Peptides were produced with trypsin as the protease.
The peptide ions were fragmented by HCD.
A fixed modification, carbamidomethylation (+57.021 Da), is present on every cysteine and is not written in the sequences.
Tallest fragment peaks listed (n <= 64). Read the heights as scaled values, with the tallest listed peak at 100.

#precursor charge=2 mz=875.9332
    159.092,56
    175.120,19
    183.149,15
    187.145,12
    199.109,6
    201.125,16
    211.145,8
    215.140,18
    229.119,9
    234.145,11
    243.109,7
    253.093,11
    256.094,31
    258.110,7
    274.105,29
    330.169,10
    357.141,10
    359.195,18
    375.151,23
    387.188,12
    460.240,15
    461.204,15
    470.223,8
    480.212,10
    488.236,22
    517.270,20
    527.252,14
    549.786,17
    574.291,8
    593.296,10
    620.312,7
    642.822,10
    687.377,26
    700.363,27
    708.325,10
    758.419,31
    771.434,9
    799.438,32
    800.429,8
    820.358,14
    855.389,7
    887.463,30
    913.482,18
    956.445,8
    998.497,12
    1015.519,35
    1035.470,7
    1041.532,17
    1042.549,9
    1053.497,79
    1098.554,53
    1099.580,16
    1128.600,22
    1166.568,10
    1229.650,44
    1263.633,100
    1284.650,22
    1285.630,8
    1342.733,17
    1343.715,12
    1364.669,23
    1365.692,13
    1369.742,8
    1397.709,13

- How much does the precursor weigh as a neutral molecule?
  The calculation (m/z − 1.00728) × 2 returns 1749.852 Da.

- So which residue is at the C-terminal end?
  Lysine (K)

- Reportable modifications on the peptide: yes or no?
  Negative.

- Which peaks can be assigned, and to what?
  1263.633 (y11); 1053.497 (y9); 256.094 (b3-H2O); 274.105 (b3); 1364.669 (y12); 488.236 (b5); 359.195 (a4); 460.240 (a5); 461.204 (int(PTFD)); 527.252 (y9 2+); 387.188 (b4); 234.145 (y2); 1166.568 (y10); 593.296 (y5); 330.169 (int(TDI)); 708.325 (y6); 480.212 (y4); 574.291 (int(PTFDI)); 470.223 (b5-H2O); 956.445 (y8); 1035.470 (y9-H2O); 855.389 (y7)

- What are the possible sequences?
  GTDITPLPTFDIMDSK
Est. probability: 0.99
Looks chimeric with: RVEESVVNQGWITLQEAGINLDR, charge 3, m/z 876.13; its peaks: 175.120 (y1); 517.270 (y4); 687.377 (y6); 700.363 (b6); 758.419 (y7); 799.438 (b7); 887.463 (y8); 913.482 (b8); 1015.519 (y9); 1041.532 (b9); 1098.554 (b10); 1128.600 (y10); 1229.650 (y11); 1342.733 (y12)